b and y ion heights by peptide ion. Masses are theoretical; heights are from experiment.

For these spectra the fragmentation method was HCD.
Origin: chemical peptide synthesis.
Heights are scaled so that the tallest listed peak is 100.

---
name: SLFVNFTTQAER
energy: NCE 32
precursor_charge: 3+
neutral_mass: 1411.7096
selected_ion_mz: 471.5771
m_z: [175.12,201.12,304.16,348.19,375.20,503.26,604.30,705.35,852.42,966.46]
rel: [31,100,5,13,23,10,15,28,23,36]
label: ["y1","b2","y2","b3","y3","y4","y5","y6","y7","y8"]

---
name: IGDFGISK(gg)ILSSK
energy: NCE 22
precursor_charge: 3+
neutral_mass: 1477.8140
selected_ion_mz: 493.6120
m_z: [147.11,171.11,234.14,286.14,321.18,395.25,433.21,434.26,438.76,466.75,490.23,495.30,523.29,523.81,547.34,597.35,603.31,654.86,683.37,789.48,876.51,932.48,1045.57]
rel: [2,7,4,3,13,4,2,10,16,2,7,2,1,5,9,9,7,22,100,3,9,3,5]
label: ["y1","b2","y2","b3","y3","y6^2+","b4","y4","y7^2+","b8^2+","b5","y8^2+","b9^2+","y9^2+","y5","y10^2+","b6","y11^2+","y12^2+","y6","y7","b8","b9"]

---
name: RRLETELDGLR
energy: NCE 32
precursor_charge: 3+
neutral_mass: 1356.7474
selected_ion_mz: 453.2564
m_z: [157.11,175.12,278.17,287.17,288.20,313.21,328.70,345.22,393.22,449.76,460.25,507.27,535.78,555.34,573.34,592.33,601.33,702.38,785.43,803.43,932.47,1045.55,1070.56]
rel: [8,42,22,3,3,1,4,95,34,11,46,100,66,2,36,18,12,13,2,15,2,3,3]
label: ["b2^2+","y1","b4^2+","y5^2+","y2","b2","b5^2+","y3","b6^2+","b7^2+","y4","b8^2+","b9^2+","b4","y5","b10^2+","y10^2+","y6","b6","y7","y8","y9","b9"]

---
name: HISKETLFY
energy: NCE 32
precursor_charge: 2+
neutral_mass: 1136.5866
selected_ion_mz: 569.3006
m_z: [182.08,251.15,329.15,338.18,348.69,405.23,466.28,478.76,595.32,696.37,809.45,887.45,956.52,1000.53]
rel: [100,77,75,7,25,18,15,18,18,27,47,22,18,14]
label: ["y1","b2","y2","b3","b6^2+","b7^2+","b4","b8^2+","b5","b6","b7","y7","b8","y8"]

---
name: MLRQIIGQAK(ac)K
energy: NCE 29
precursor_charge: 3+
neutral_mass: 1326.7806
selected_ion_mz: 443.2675
m_z: [147.11,201.12,245.13,265.15,287.17,317.22,321.69,343.71,388.26,401.23,516.31,529.29,542.34,573.34,598.88,642.38,686.42,755.46,812.48]
rel: [9,3,3,9,1,17,7,2,25,6,7,33,12,100,16,73,15,5,3]
label: ["y1","b3^2+","b2","b4^2+","y5^2+","y2","b5^2+","y6^2+","y3","b3","y4","b4","y9^2+","y5","y10^2+","b5","y6","b6","b7"]

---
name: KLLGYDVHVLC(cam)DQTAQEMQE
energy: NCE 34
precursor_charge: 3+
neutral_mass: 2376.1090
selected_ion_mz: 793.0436
m_z: [148.06,242.19,276.12,355.27,407.16,463.76,513.29,569.83,575.36,649.85,690.38,707.36,771.39,789.45,821.92,857.44,921.46,926.51,985.99,1025.58,1138.66]
rel: [97,25,100,22,22,37,34,12,16,22,37,66,84,31,63,59,47,34,47,41,28]
label: ["y1","b2","y2","b3","y3","b8^2+","b9^2+","b10^2+","b5","b11^2+","b6","b12^2+","b13^2+","b7","b14^2+","b15^2+","b16^2+","b8","b17^2+","b9","b10"]

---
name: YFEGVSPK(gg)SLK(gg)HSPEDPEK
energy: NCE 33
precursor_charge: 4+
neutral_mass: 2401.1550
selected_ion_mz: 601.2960
m_z: [147.11,187.11,276.16,311.14,357.67,373.21,440.18,469.71,488.24,497.20,573.96,590.78,602.97,647.33,690.84,714.33,801.36,811.91,844.92,860.44,903.95,938.42,982.00,1180.56]
rel: [20,4,7,25,6,100,3,4,8,4,30,3,21,4,16,36,22,11,6,66,48,13,16,3]
label: ["y1","y3^2+","y2","b2","y6^2+","y3","b3","y8^2+","y4","b4","y13^3+","y9^2+","y14^3+","y10^2+","y11^2+","y6","y7","y12^2+","b13^2+","y13^2+","y14^2+","y8","y16^2+","y9"]

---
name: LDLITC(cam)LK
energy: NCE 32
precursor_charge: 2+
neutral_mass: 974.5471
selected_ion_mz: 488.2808
m_z: [147.11,229.12,260.20,342.20,374.23,420.23,521.28,634.36,747.44,862.47]
rel: [20,55,14,20,2,18,100,67,78,59]
label: ["y1","b2","y2","b3","y6^2+","y3","y4","y5","y6","y7"]